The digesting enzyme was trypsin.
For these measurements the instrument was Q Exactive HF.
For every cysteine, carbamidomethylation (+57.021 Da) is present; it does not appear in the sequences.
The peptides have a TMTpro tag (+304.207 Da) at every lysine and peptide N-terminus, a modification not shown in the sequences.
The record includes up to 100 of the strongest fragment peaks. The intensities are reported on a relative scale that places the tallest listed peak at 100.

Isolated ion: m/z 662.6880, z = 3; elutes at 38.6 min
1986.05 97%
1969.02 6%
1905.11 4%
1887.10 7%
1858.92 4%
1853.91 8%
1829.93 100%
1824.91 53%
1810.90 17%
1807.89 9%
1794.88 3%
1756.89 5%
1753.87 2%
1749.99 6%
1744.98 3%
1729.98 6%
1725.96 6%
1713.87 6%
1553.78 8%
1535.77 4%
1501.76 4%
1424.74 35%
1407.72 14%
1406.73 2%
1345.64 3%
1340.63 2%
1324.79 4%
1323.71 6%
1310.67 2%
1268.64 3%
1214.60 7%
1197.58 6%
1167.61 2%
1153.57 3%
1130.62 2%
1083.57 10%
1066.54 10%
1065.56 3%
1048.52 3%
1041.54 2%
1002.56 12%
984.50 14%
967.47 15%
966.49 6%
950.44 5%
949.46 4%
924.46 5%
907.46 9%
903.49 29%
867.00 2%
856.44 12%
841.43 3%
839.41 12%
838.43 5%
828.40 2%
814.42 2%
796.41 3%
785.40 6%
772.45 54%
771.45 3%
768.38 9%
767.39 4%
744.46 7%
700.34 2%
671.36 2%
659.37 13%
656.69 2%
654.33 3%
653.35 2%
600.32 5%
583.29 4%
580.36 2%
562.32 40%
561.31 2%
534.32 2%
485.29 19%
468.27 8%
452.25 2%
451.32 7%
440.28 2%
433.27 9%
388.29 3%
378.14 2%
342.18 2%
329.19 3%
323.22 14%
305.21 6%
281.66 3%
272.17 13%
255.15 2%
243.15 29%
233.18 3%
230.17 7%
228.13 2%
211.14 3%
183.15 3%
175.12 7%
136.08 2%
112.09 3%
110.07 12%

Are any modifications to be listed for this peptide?
None.

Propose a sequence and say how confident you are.
QEPLMVQANADGRPR
Confidence: 99%

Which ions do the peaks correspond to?
1986.05 [p], 772.45 [b4], 562.32 [b2], 1424.74 [y13], 903.49 [b5], 243.15 [y4²⁺], 485.29 [y4], 967.47 [y9-NH3], 984.50 [y9], 1407.72 [y13-NH3], 659.37 [b3], 272.17 [y2], 839.41 [y8-NH3], 856.44 [y8], 1002.56 [b6], 1066.54 [y10-NH3], 1083.57 [y10], 768.38 [y7-NH3], 433.27 [b1], 1553.78 [y14], 468.27 [y4-NH3], 744.46 [a4], 1214.60 [y11], 175.12 [y1], 305.21 [whole tag], 1197.58 [y11-NH3], 785.40 [y7], 966.49 [y9-H2O], 838.43 [y8-H2O], 600.32 [y5], 1535.77 [y14-H2O], 1501.76 [b11], 767.39 [y7-H2O], 583.29 [y5-NH3], 112.09 [immonium R-NH3], 183.15 [internal PL-CO], 211.14 [internal PL], 1065.56 [y10-H2O], 654.33 [y6-NH3], 1406.73 [y13-H2O], 1130.62 [b7], 255.15 [y2-NH3], 1310.67 [y12-NH3], 228.13 [internal VQ], 342.18 [internal PLM], 534.32 [a2], 671.36 [y6], 656.69 [p-H2O³⁺], 653.35 [y6-H2O]